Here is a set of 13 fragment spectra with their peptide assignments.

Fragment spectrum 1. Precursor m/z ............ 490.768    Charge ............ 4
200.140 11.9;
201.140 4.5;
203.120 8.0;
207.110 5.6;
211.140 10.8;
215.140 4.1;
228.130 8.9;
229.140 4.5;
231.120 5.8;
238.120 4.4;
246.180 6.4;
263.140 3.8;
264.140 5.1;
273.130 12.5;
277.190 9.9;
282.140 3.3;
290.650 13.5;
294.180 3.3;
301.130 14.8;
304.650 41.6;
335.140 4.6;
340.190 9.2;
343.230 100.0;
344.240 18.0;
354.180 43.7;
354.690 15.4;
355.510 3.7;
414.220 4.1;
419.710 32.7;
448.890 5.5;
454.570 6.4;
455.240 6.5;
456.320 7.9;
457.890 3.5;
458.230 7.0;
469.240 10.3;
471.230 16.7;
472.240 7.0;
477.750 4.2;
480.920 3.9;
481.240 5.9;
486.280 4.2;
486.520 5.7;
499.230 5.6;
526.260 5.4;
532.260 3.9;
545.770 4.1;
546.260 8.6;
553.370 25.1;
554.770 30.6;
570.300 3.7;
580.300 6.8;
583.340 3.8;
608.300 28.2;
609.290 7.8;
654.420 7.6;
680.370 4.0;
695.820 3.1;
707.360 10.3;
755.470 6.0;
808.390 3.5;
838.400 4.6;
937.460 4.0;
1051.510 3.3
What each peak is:
* 246.180 = y2 +VK
* 343.230 = y3 +P
* 456.320 = y4 +I
* 553.370 = y5 +P
* 277.190 = y5++
* 654.420 = y6 +T
* 755.470 = y7 +T
* 301.130 = b2 +HY
* 414.220 = b3 +L
* 471.230 = b4 +G
* 608.300 = b5 +H
* 304.650 = b5++
* 707.360 = b6 +V
* 354.180 = b6++
* 838.400 = b7 +M
* 419.710 = b7++
* 937.460 = b8 +V
* 469.240 = b8++
* 1051.510 = b9 +N
* 526.260 = b9++
* 554.770 = b10++ +G
* 545.770 = b10-H2O++
* 546.260 = b10-NH3++
* 695.820 = b13-NH3++
* 273.130 = a2
* 580.300 = a5
* 486.520 = precursor-NH3++++
Sequence: HYLGHVMVNGPTTPIPVK
Posterior probability: 99%
Runners-up: none close
Monoisotopic mass: 1959.0400 Da
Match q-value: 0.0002
Protein match: Pyruvate carboxylase, mitochondrial (Pc, P52873)

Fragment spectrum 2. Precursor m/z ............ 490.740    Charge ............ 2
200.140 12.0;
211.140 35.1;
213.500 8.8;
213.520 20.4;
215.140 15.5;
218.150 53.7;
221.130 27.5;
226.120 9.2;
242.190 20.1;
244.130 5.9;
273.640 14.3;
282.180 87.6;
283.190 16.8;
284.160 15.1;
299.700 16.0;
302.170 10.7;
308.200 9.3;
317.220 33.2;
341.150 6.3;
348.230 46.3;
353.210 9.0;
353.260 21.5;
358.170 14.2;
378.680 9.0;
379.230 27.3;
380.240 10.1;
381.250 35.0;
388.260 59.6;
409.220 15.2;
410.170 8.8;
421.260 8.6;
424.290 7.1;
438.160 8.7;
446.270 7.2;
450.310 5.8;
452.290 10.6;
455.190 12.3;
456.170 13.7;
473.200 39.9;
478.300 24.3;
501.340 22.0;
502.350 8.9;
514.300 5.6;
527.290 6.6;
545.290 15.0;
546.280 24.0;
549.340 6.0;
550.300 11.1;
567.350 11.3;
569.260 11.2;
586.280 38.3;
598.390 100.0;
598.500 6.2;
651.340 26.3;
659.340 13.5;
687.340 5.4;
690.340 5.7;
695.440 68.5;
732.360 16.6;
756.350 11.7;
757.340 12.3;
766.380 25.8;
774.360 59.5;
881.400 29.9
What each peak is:
* 421.260 = y3 +FVR
* 550.300 = y4 +E
* 651.340 = y5 +T
* 766.380 = y6 +D
* 881.400 = y7 +D
Sequence: VDDTEFVR
Posterior probability: 85%
Runners-up: none close
Monoisotopic mass: 979.4611 Da
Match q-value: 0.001

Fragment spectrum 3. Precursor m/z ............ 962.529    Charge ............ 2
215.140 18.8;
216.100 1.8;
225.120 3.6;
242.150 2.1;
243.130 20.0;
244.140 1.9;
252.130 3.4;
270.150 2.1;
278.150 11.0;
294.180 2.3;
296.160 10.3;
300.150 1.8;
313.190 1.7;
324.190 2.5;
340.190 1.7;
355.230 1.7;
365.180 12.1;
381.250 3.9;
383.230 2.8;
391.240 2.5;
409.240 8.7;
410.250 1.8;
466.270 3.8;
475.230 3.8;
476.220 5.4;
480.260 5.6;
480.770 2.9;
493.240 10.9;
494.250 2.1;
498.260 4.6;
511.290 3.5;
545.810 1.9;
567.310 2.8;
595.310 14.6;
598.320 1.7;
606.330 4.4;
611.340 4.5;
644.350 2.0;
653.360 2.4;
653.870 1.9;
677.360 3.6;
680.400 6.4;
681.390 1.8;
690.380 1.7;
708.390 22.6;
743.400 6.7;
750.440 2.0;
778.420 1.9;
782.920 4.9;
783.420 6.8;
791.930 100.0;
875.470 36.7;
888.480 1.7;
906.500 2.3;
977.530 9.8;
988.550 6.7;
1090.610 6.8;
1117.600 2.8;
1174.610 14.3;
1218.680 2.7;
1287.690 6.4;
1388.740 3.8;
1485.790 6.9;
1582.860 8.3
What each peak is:
* 278.150 = y2 +MK
* 365.180 = y3 +S
* 493.240 = y4 +Q
* 606.330 = y5 +I
* 677.360 = y6 +A
* 778.420 = y7 +T
* 875.470 = y8 +P
* 988.550 = y9 +I
* 1117.600 = y10 +E
* 1174.610 = y11 +G
* 1287.690 = y12 +L
* 644.350 = y12++
* 1388.740 = y13 +T
* 1485.790 = y14 +P
* 743.400 = y14++
* 1582.860 = y15 +P
* 791.930 = y15++
* 243.130 = b2 +EL
* 750.440 = b7
* 475.230 = y4-H2O
* 476.220 = y4-NH3
* 782.920 = y15-H2O++
* 783.420 = y15-NH3++
* 225.120 = b2-H2O
* 324.190 = b3-H2O
* 215.140 = a2
* 242.150 = int(IQ)
* 294.180 = int(VPP)
* 296.160 = int(PPT)
* 383.230 = int(IPTA)
* 409.240 = int(PPTL)
* 595.310 = int(PPTLGE)
* 598.320 = int(PTAIQS)
* 611.340 = int(PTLGEI)
Sequence: ELVPPTLGEIPTAIQSMK
Posterior probability: 99%
Runners-up: none close
Monoisotopic mass: 1923.0387 Da
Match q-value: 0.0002
Protein match: ATP synthase F(0) complex subunit g, mitochondrial (Atp5mg, Q6PDU7)

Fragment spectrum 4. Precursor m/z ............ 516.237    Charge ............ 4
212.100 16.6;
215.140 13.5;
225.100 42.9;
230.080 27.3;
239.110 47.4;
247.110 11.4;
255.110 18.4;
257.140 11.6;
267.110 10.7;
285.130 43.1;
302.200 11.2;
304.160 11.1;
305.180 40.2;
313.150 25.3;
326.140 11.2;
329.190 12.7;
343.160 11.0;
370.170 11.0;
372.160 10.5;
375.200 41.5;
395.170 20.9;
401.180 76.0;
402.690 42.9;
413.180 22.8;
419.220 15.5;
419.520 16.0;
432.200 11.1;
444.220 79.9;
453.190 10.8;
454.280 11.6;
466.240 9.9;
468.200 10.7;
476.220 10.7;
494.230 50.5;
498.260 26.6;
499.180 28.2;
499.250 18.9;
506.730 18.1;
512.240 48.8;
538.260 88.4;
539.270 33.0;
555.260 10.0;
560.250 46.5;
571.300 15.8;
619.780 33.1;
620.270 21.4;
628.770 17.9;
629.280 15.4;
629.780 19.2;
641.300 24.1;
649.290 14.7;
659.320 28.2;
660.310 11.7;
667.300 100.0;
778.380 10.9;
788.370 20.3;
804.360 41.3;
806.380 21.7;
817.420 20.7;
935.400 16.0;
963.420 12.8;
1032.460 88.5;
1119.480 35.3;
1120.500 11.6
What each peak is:
* 304.160 = y2 +ER
* 375.200 = y3 +A
* 538.260 = y4 +Y
* 667.300 = y5 +E
* 804.360 = y6 +H
* 402.690 = y6++
* 935.400 = y7 +M
* 468.200 = y7++
* 1032.460 = y8 +P
* 1119.480 = y9 +S
* 560.250 = y9++
* 628.770 = y10++ +H
* 419.520 = y10+++
* 239.110 = b2 +HT
* 326.140 = b3 +S
* 413.180 = b4 +S
* 512.240 = b5 +V
* 659.320 = b6 +F
* 806.380 = b7 +F
* 629.780 = b11++
* 649.290 = y5-H2O
* 619.780 = y10-H2O++
* 620.270 = y10-NH3++
* 395.170 = b4-H2O
* 494.230 = b5-H2O
* 641.300 = b6-H2O
* 788.370 = b7-H2O
* 506.730 = b9-H2O++
* 555.260 = b10-H2O++
* 778.380 = a7
* 267.110 = int(HE)
* 432.200 = int(FFH)
* 453.190 = int(HSPM)
Sequence: HTSSVFFHSPMHEYAER
Posterior probability: 99%
Runners-up: none close
Monoisotopic mass: 2060.9163 Da
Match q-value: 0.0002
Protein match: Alanine--glyoxylate aminotransferase 2, mitochondrial (Agxt2, Q64565)

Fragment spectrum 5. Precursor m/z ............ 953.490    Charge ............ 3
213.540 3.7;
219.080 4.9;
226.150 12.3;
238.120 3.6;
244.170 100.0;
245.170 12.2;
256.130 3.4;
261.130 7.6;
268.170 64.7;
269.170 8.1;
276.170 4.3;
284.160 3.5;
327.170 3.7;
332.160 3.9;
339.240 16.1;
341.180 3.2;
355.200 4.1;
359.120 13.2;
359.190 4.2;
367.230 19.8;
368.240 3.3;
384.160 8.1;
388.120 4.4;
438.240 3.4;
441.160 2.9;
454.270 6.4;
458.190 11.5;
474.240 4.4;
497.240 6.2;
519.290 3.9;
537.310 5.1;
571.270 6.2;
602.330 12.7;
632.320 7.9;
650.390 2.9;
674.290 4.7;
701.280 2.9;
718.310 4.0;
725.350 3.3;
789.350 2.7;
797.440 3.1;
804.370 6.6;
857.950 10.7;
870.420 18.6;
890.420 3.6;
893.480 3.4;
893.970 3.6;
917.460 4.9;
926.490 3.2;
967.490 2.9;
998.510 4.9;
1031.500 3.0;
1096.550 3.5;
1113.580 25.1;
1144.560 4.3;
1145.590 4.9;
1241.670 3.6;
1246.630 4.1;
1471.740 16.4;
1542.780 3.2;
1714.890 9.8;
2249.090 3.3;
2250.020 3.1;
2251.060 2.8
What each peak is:
* 244.170 = y2 +PK
* 359.190 = y3 +D
* 632.320 = y6 +SSV
* 804.370 = y8 +GD
* 917.460 = y9 +I
* 1113.580 = y11 +PV
* 1241.670 = y12 +K
* 1714.890 = y17
* 857.950 = y17++
* 893.480 = y18++ +A
* 1031.500 = y20++ +EM[Oxidation]
* 1246.630 = y24++
* 268.170 = b3 +PVA
* 367.230 = b4 +V
* 454.270 = b5 +S
* 797.440 = b8 +TLE
* 926.490 = b9 +E
* 1144.560 = b11 +M[Oxidation]A
* 341.180 = y3-H2O
* 998.510 = y10-H2O
* 1096.550 = y11-NH3
* 537.310 = b6-H2O
* 650.390 = b7-H2O
* 339.240 = a4
* 219.080 = int(M[Oxidation]A)
* 238.120 = int(PGT-H2O)
* 256.130 = int(PGT)
* 276.170 = int(FK)
* 602.330 = int(PGTAFK)
Sequence: PVAVSTLEEM[Oxidation]APGTAFKPVIGDSSVDPK
Posterior probability: 99%
Runners-up: none close
Monoisotopic mass: 2857.4419 Da
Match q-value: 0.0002
Protein match: 2-oxoadipate dehydrogenase complex component E1 (Dhtkd1, Q4KLP0)

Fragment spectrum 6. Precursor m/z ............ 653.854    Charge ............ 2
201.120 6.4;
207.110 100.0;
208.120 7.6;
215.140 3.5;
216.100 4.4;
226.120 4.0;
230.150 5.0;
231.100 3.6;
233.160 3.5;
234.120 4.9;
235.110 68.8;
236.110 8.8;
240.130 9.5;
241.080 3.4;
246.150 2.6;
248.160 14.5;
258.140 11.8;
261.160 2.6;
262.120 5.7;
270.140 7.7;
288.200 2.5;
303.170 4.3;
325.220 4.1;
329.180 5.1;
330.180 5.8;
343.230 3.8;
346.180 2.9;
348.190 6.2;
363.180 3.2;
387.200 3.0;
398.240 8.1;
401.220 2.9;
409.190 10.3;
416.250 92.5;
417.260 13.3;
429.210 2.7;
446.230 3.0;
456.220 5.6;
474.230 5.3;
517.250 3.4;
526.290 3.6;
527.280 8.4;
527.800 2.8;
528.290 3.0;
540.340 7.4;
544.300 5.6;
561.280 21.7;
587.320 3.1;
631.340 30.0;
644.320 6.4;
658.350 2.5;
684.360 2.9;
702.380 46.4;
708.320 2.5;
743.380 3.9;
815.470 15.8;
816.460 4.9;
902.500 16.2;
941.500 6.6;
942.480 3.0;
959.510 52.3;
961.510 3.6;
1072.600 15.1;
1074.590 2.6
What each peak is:
* 248.160 = y2 +TK
* 416.250 = y4 +PA
* 544.300 = y5 +Q
* 631.340 = y6 +S
* 702.380 = y7 +A
* 815.470 = y8 +L
* 902.500 = y9 +S
* 959.510 = y10 +G
* 1072.600 = y11 +L
* 235.110 = b2 +SF
* 348.190 = b3 +L
* 230.150 = y2-H2O
* 398.240 = y4-H2O
* 526.290 = y5-H2O
* 527.280 = y5-NH3
* 684.360 = y7-H2O
* 941.500 = y10-H2O
* 942.480 = y10-NH3
* 527.800 = y11-H2O++
* 528.290 = y11-NH3++
* 330.180 = b3-H2O
* 387.200 = b4-H2O
* 474.230 = b5-H2O
* 587.320 = b6-H2O
* 658.350 = b7-H2O
* 207.110 = a2
* 226.120 = int(QP)
* 261.160 = int(FL)
* 329.180 = int(GSLA)
Sequence: SFLGSLASQPATK
Posterior probability: 99%
Runners-up: none close
Monoisotopic mass: 1305.6929 Da
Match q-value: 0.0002
Protein match: Acetyl-CoA acetyltransferase, mitochondrial (Acat1, P17764)

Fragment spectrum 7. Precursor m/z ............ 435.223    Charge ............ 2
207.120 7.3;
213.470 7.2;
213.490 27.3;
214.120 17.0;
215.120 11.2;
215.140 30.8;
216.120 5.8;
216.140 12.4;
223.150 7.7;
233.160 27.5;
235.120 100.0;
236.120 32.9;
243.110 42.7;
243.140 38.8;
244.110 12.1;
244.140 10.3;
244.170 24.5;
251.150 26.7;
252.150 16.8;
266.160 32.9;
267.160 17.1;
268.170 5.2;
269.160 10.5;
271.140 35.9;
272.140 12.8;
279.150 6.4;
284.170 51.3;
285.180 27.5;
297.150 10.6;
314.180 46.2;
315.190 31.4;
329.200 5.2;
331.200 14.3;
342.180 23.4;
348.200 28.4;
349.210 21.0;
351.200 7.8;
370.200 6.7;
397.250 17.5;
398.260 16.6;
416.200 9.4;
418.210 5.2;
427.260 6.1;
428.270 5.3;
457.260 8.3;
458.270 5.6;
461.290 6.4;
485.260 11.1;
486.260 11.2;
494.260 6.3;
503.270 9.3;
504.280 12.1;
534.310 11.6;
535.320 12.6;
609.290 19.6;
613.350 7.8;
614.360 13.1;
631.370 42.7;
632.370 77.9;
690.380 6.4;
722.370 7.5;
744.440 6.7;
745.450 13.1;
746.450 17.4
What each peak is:
* 244.170 = y2 +PK
* 331.200 = y3 +S
* 494.260 = y4 +Y
* 609.290 = y5 +D
* 722.370 = y6 +I
Sequence: FIDYSPK
Posterior probability: 90%
Runners-up: none close
Monoisotopic mass: 868.4331 Da
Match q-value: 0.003
Protein match: NADH dehydrogenase [ubiquinone] 1 beta subcomplex subunit 5, mitochondrial (Ndufb5, D4A565)

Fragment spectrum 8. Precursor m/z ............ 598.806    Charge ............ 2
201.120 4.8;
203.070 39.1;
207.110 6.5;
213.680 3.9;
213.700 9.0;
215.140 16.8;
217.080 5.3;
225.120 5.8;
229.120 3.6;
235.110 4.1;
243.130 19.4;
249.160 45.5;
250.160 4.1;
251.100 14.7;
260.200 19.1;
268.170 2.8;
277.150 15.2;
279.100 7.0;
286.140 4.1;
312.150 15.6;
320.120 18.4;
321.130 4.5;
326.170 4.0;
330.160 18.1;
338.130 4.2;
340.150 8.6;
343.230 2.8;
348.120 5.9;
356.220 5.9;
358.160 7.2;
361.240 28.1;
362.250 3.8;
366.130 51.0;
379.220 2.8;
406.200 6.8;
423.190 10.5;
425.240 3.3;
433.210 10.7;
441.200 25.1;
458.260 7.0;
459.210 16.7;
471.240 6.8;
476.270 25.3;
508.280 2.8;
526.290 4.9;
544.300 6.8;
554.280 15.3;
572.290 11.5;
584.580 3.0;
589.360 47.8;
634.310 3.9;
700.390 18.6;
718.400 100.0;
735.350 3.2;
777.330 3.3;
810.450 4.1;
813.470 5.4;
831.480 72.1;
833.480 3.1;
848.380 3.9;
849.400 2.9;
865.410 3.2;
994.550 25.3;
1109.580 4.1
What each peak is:
* 260.200 = y2 +IK
* 361.240 = y3 +T
* 476.270 = y4 +D
* 589.360 = y5 +L
* 718.400 = y6 +E
* 831.480 = y7 +L
* 994.550 = y8 +Y
* 1109.580 = y9 +D
* 203.070 = b2 +SD
* 366.130 = b3 +Y
* 343.230 = y3-H2O
* 458.260 = y4-H2O
* 700.390 = y6-H2O
* 813.470 = y7-H2O
* 348.120 = b3-H2O
* 338.130 = a3
* 215.140 = int(TI)
* 229.120 = int(LD)
* 279.100 = int(DY)
* 340.150 = int(ELD-H2O)
* 356.220 = int(LEL)
* 358.160 = int(ELD)
* 406.200 = int(YLE)
* 459.210 = int(ELDT)
Sequence: SDYLELDTIK
Posterior probability: 99%
Runners-up: none close
Monoisotopic mass: 1195.5972 Da
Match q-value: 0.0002
Protein match: Endoplasmin (Hsp90b1, Q66HD0)

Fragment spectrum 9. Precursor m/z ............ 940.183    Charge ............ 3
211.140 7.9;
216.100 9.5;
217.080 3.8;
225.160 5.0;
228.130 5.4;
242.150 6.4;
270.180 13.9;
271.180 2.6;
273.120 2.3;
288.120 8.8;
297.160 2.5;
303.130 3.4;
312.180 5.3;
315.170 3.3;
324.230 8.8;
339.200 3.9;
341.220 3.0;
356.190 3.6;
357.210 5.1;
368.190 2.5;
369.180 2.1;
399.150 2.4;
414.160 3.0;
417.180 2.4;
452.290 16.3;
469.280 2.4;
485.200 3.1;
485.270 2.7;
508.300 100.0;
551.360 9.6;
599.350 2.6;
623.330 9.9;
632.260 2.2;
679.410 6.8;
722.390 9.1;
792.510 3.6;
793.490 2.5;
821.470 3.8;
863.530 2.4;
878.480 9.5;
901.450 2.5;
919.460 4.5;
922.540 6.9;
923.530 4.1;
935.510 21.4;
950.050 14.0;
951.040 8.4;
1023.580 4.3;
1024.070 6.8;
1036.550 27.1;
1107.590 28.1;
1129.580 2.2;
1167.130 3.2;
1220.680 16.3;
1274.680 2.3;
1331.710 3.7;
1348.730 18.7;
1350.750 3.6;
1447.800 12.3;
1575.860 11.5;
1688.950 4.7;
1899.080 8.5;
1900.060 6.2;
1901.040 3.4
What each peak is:
* 312.180 = y2 +HR
* 508.300 = y4 +PV
* 623.330 = y5 +D
* 722.390 = y6 +V
* 821.470 = y7 +V
* 878.480 = y8 +G
* 935.510 = y9 +G
* 1036.550 = y10 +T
* 1107.590 = y11 +A
* 1220.680 = y12 +L
* 1348.730 = y13 +Q
* 1447.800 = y14 +V
* 1575.860 = y15 +Q
* 1688.950 = y16 +L
* 1899.080 = y18 +PL
* 950.050 = y18++
* 1023.580 = y19++ +F
* 1167.130 = y22++ +SEA
* 1274.680 = y24++ +SQ
* 270.180 = b3 +GLV
* 357.210 = b4 +S
* 485.270 = b5 +Q
* 919.460 = b9
* 1129.580 = b11 +PL
* 1331.710 = y13-NH3
* 339.200 = b4-H2O
* 901.450 = b9-H2O
* 216.100 = int(SQ)
* 217.080 = int(SE)
* 242.150 = int(LQ)
* 288.120 = int(SEA)
* 303.130 = int(SQS)
* 324.230 = int(PLL)
* 341.220 = int(LQV)
* 356.190 = int(QVQ)
* 452.290 = int(PLLQ)
* 469.280 = int(LQVQ)
* 679.410 = int(PLLQVQ)
Sequence: GLVSQSEAFPLLQVQLATGGVVDPVHR at M+1
Posterior probability: 99%
Runners-up: none close
Monoisotopic mass: 2816.5185 Da
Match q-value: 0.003
Protein match: Epiplakin 1 (Eppk1, A0A8I6AHY5)

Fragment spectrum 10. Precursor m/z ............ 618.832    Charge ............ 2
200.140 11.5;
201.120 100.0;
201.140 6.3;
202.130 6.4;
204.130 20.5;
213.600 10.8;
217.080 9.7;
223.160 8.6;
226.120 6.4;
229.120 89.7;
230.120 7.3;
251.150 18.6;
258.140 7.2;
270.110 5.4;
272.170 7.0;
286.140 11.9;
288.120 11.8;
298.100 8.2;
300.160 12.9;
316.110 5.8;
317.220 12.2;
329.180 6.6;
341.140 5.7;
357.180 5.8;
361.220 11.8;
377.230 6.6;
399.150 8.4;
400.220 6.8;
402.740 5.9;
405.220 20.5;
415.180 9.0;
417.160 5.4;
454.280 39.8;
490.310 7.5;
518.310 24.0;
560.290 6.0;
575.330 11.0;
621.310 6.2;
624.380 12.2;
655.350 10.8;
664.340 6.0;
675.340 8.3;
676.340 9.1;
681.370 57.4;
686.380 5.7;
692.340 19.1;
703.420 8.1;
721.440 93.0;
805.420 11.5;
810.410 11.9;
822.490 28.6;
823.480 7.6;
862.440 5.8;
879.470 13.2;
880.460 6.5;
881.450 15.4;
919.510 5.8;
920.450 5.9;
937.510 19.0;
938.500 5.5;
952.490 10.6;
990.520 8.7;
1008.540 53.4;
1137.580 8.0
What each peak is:
* 317.220 = y3 +IGK
* 454.280 = y4 +H
* 624.380 = y6 +GI
* 721.440 = y7 +P
* 361.220 = y7++
* 822.490 = y8 +T
* 937.510 = y9 +D
* 1008.540 = y10 +A
* 1137.580 = y11 +E
* 229.120 = b2 +VE
* 300.160 = b3 +A
* 415.180 = b4 +D
* 920.450 = b9
* 402.740 = y8-H2O++
* 919.510 = y9-H2O
* 990.520 = y10-H2O
* 560.290 = y11-H2O++
* 201.120 = a2
* 251.150 = int(IH)
* 270.110 = int(ADT-H2O)
* 288.120 = int(ADT)
* 417.160 = int(EADT)
* 518.310 = int(PGIHI)
* 575.330 = int(PGIHIG)
Sequence: VEADTPGIHIGK
Posterior probability: 99%
Runners-up: none close
Monoisotopic mass: 1235.6510 Da
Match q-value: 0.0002
Protein match: Medium-chain specific acyl-CoA dehydrogenase, mitochondrial (Acadm, P08503)

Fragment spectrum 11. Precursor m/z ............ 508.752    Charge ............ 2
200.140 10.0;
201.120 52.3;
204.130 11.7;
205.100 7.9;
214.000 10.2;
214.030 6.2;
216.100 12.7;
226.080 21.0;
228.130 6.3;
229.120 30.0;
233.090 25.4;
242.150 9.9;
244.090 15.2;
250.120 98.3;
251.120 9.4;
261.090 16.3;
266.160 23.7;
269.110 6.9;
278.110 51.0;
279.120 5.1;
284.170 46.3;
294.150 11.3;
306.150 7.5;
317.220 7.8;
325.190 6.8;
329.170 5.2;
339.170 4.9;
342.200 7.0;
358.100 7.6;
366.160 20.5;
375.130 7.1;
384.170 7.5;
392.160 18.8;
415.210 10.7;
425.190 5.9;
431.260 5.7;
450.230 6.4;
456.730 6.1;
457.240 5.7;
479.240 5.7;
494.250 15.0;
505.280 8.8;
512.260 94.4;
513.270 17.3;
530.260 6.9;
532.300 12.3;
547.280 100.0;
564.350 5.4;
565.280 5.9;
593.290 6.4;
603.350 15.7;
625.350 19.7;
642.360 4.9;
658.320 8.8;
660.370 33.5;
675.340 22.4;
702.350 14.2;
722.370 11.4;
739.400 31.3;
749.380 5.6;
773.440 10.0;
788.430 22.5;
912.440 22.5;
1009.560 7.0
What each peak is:
* 284.170 = y2 +HK
* 415.210 = y3 +M
* 512.260 = y4 +P
* 625.350 = y5 +L
* 739.400 = y6 +N
* 278.110 = b2 +NY
* 392.160 = b3 +N
* 266.160 = y2-H2O
* 494.250 = y4-H2O
* 722.370 = y6-NH3
* 261.090 = b2-NH3
* 375.130 = b3-NH3
* 250.120 = a2
* 366.160 = int(PMH)
* 479.240 = int(LPMH)
Sequence: NYNLPMHK
Posterior probability: 99%
Runners-up: none close
Monoisotopic mass: 1015.4909 Da
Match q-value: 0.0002

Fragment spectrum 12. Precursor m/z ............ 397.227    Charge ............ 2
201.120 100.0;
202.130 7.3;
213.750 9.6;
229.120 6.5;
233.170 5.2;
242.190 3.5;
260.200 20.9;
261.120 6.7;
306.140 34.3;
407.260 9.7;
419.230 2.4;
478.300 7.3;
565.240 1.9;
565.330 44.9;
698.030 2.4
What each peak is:
* 260.200 = y2 +LK
* 407.260 = y3 +F
* 478.300 = y4 +A
* 565.330 = y5 +S
* 229.120 = b2 +DL
* 201.120 = a2
* 419.230 = int(LSAF)
Sequence: DLSAFLK
Posterior probability: 98%
Runners-up: none close
Monoisotopic mass: 792.4382 Da
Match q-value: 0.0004

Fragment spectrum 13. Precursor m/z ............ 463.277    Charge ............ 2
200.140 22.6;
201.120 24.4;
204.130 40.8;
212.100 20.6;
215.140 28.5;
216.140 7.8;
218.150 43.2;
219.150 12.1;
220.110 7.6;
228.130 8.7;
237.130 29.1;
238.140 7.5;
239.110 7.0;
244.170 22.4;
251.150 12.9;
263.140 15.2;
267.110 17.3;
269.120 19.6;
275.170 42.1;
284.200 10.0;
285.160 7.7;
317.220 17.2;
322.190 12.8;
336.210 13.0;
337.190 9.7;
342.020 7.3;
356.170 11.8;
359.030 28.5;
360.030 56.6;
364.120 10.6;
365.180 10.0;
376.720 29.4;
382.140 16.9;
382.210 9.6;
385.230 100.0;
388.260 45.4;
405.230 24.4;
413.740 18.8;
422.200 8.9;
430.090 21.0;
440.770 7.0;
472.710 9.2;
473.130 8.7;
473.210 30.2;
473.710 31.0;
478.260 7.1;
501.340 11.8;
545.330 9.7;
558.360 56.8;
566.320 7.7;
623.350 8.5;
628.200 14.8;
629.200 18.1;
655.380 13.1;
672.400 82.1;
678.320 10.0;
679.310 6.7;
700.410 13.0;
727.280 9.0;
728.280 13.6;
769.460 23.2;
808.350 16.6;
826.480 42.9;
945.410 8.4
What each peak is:
* 275.170 = y3 +AGK
* 388.260 = y4 +L
* 501.340 = y5 +L
* 558.360 = y6 +G
* 672.400 = y7 +N
* 769.460 = y8 +P
* 385.230 = y8++
* 826.480 = y9 +G
* 413.740 = y9++
* 655.380 = y7-NH3
* 376.720 = y8-NH3++
* 405.230 = y9-NH3++
* 382.210 = int(PNGL)
Sequence: VGPNGLLAGK
Posterior probability: 99%
Runners-up: none close
Monoisotopic mass: 924.5393 Da
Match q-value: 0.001

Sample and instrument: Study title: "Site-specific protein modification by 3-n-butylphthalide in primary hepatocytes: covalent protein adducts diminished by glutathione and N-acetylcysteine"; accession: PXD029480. The sample originates from Rattus norvegicus. Proteins were digested with trypsin. Data acquired on Q Exactive HF-X.